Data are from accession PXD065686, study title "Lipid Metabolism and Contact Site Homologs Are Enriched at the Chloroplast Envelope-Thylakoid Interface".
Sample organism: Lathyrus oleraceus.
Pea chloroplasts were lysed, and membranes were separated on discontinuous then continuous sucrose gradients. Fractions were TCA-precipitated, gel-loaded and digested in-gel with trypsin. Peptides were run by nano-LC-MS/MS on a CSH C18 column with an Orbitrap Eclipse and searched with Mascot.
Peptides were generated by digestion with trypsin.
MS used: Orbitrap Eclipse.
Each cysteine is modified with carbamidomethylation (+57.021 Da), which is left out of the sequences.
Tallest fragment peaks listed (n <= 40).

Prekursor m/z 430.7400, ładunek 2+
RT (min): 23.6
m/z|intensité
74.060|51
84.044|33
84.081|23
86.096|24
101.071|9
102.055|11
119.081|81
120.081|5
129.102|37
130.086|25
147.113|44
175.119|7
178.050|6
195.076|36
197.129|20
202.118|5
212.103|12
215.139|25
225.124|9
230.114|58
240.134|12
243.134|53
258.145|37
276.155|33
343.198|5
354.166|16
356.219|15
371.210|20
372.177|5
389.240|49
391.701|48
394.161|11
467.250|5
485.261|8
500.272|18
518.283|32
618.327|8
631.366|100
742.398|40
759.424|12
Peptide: TQLELEK
Confidence: firm
Modifications: none
Calculated monoisotopic mass: 859.4651 Da
Share of listed intensity explained: 77%
Bonds covered: 6 of 6
Protein: Protein TIC 214 (ycf1, A0A0F6NG81)
Position in protein: 1439-1445
Taxon: Pisum sativum
Stretches of unproven order: none
Ions assigned: 631.366 [y5], 230.114 [b2], 243.134 [int. LE], 74.060 [a1], 389.240 [y3], 147.113 [y1], 742.398 [y6-17], 129.102 [y1-18], 258.145 [y2-18], 276.155 [y2], 84.044 [imm. E-18], 518.283 [y4], 130.086 [y1-17], 215.139 [int. LE-28], 86.096 [imm. L/I], 84.081 [imm. K-17], 371.210 [y6-18(2+)], 500.272 [y4-18], 354.166 [int. ELE-18], 356.219 [int. LEL], 212.103 [b2-18], 759.424 [y6], 102.055 [imm. E], 101.071 [imm. Q], 225.124 [int. LE-18], 485.261 [int. LELE], 202.118 [a2], 372.177 [int. ELE], 343.198 [b3]